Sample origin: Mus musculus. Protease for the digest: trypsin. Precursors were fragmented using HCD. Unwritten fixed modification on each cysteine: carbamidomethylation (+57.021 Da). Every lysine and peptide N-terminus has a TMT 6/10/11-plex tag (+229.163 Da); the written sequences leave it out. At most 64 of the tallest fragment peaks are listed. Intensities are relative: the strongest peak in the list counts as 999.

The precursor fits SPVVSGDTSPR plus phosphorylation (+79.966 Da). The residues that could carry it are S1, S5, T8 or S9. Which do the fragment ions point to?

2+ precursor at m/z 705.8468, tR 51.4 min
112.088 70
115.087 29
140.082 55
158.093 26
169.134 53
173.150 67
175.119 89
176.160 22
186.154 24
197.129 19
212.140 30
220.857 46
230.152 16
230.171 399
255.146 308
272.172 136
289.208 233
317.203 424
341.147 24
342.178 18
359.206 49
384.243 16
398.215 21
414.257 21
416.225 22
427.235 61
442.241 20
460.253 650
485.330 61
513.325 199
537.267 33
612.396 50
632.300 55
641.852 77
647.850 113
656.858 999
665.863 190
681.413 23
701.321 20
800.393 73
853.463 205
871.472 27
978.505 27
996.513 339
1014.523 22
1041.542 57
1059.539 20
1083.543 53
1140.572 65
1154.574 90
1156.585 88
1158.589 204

The location is S5: SPVVS[+79.9663]GDTSPR. Checked against y4 at 460.253 and y6 at 632.300: S5 fits, no fit for T8. b1 at 317.203, b3 at 513.325 and b4 at 612.396 will fit S5 but will not fit S1. y3 at 359.206, y4 at 460.253 and y6 at 632.300 will fit S5 but will not fit S9.

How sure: near certain
Fragment matches: immonium R-NH3 (112.09), y1-NH3 (158.09), internal PV-CO (169.13), y1 (175.12), internal PV (197.13), tag ion (230.17), y2-NH3 (255.15), y2 (272.17), a1 (289.21), b1 (317.20), y3-NH3 (342.18), y3 (359.21), b2 (414.26), y4-H2O (442.24), y4 (460.25), a3 (485.33), b3 (513.33), b4 (612.40), y6 (632.30), prec-H3PO4^2 (656.86), b5-H3PO4 (681.41), y7-H3PO4 (701.32), y8-H3PO4 (800.39), b7-H3PO4 (853.46), y10-H3PO4 (996.51), b9-H3PO4 (1041.54)